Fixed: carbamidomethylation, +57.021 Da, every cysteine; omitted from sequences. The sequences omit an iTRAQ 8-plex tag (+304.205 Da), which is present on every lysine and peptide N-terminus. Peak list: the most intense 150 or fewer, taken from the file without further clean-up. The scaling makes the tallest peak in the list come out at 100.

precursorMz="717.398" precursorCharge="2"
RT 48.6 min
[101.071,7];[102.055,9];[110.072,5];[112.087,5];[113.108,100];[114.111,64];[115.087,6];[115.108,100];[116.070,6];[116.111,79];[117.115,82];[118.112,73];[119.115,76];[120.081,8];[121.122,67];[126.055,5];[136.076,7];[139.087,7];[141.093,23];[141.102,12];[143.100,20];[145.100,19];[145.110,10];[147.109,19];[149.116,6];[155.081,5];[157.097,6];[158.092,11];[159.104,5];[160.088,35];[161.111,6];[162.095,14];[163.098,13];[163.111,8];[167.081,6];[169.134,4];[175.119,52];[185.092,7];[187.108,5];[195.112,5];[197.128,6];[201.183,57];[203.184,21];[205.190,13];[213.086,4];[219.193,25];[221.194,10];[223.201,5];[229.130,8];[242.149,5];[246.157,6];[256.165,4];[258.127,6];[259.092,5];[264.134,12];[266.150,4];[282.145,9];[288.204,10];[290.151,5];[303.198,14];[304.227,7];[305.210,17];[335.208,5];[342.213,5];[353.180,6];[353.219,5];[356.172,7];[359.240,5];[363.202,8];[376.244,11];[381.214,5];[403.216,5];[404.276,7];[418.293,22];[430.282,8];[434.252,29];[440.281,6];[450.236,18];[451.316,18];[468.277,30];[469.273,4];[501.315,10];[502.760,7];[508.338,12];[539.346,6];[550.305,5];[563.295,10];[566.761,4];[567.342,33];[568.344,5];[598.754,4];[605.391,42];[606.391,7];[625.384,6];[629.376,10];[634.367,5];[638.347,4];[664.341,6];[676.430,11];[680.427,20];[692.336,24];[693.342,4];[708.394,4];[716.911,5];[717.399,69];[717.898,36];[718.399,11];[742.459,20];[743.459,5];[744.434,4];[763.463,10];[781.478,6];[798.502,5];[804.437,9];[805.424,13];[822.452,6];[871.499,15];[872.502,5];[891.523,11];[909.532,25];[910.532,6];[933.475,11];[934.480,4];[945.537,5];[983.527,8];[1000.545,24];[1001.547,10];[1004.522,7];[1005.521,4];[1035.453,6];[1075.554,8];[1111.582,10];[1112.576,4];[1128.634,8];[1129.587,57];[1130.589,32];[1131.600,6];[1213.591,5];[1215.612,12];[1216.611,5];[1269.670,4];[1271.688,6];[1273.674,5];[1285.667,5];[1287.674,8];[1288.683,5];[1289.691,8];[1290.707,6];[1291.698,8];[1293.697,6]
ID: EEELQAALAR
Conf.: 99%
Molecular formula: C54[13C]7H104N17[15N]O21
Neutral mass: 1432.781 Da
What each peak is: y1 at 175.119, y2 at 246.157, y3 at 359.240, y4 at 430.282, y5 at 501.315, y6 at 629.376, y7 at 742.459, y8 at 871.499, y9 at 1000.545, b1 at 434.252, b2 at 563.295, b3 at 692.336, b4 at 805.424, b5 at 933.475, b6 at 1004.522, b7 at 1075.554, y1-NH3 at 158.092, y2-NH3 at 229.130, y3-NH3 at 342.213, y9-NH3 at 983.527, a3 at 664.341, precursor-H2O++ at 708.394, precursor++ at 717.399, int AAL at 256.165, Q immonium at 101.071, E immonium at 102.055, R-NH3 immonium at 112.087, whole tag at 305.210, reporter ion at 113.108, reporter ion at 114.111, reporter ion at 115.108, reporter ion at 116.111, reporter ion at 117.115, reporter ion at 118.112, reporter ion at 119.115, reporter ion at 121.122, b3 isotope at 693.342, precursor++ isotope at 717.898, precursor++ 2nd isotope at 718.399, y7 isotope at 743.459, y8 isotope at 872.502, b5 isotope at 934.480, y9 isotope at 1001.547, b6 isotope at 1005.521

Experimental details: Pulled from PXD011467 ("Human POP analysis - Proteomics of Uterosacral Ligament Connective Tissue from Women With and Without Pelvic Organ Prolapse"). Source organism: Homo sapiens. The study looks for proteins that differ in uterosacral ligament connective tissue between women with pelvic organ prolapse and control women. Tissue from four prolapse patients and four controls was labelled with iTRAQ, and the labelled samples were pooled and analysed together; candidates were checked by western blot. Proteins were cut into peptides with trypsin. Acquisition was done on Q Exactive.